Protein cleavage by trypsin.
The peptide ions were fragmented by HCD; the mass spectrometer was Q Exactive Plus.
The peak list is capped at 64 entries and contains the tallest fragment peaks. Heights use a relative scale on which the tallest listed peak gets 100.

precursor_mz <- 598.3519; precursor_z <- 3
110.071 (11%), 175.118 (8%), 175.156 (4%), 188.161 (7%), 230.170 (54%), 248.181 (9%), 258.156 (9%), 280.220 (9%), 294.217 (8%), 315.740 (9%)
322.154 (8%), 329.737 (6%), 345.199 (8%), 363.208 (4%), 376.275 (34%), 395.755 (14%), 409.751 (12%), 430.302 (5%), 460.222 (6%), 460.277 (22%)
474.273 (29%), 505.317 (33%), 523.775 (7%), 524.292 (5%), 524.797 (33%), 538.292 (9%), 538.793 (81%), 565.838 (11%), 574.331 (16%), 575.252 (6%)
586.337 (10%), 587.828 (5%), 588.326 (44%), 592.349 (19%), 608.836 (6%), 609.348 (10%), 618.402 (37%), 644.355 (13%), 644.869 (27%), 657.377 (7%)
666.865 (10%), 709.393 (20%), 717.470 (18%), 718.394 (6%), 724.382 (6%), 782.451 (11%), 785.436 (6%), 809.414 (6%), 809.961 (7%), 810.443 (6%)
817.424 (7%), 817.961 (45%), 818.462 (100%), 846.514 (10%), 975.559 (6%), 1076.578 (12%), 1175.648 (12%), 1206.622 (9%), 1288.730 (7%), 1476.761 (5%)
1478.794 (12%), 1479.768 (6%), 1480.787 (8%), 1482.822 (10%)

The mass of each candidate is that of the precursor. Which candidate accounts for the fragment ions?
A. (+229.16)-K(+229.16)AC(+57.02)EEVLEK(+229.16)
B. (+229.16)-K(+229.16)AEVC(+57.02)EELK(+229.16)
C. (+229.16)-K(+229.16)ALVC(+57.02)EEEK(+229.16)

A = (+229.16)-K(+229.16)AC(+57.02)EEVLEK(+229.16).

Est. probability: 99%
Marked peaks: intact tag at 230.170, b(1)²⁺ at 294.217, b(2)²⁺ at 329.737, y(1) at 376.275, b(3)²⁺ at 409.751, b(4)²⁺ at 474.273, y(2) at 505.317, b(5)²⁺ at 538.793, b(6)²⁺ at 588.326, precursor-H2O³⁺ at 592.349, y(3) at 618.402, b(7)²⁺ at 644.869, b(8)²⁺ at 709.393, y(4) at 717.470, y(5) at 846.514, y(6) at 975.559, b(5) at 1076.578, b(6) at 1175.648, y(8) at 1206.622, b(7) at 1288.730